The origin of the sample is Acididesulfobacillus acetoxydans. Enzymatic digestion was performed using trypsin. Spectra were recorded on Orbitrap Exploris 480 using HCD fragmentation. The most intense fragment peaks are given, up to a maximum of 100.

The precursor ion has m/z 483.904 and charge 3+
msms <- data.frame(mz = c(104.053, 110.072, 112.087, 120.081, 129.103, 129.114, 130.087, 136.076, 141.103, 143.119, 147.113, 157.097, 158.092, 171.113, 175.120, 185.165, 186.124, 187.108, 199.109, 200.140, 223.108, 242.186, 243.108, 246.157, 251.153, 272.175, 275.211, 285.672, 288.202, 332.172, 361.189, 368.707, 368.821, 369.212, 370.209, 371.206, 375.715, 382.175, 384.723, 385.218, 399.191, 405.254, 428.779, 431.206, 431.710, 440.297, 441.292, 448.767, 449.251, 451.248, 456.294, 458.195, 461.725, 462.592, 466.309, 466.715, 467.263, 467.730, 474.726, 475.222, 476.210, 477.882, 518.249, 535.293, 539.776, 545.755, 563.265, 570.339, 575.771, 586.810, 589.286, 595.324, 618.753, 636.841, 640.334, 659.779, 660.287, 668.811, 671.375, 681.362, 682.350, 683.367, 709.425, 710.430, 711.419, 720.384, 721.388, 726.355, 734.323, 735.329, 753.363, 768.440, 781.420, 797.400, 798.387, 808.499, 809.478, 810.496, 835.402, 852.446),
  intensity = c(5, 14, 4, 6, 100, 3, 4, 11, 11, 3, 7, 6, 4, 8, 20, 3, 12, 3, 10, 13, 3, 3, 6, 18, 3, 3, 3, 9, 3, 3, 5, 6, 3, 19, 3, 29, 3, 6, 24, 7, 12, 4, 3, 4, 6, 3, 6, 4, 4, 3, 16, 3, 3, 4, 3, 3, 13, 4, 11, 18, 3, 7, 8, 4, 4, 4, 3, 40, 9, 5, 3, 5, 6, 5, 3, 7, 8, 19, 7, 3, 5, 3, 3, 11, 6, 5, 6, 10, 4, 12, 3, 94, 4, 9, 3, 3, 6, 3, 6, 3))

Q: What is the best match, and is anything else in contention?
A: IWDTHAHLDDAR [confident, 99%]

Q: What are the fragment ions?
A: y1 = 175.120, y11^2 = 668.811, y2 = 246.157, Imm-H = 110.072, y6 = 726.355, y10^2 = 575.771, y7 = 797.400, y11-NH3^2 = 660.287, y9^2 = 518.249, y3 = 361.189, Imm-R-NH3 = 112.087, y8^2 = 467.730, y1-NH3 = 158.092, b7^2 = 431.206, Imm-R = 129.114, y4 = 476.210, a2 = 272.175, y5 = 589.286, y4-H2O = 458.195

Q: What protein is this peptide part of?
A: Tat-linked quality control protein TatD (DEACI_0506, A0A8S0WE54), residues 2 to 13.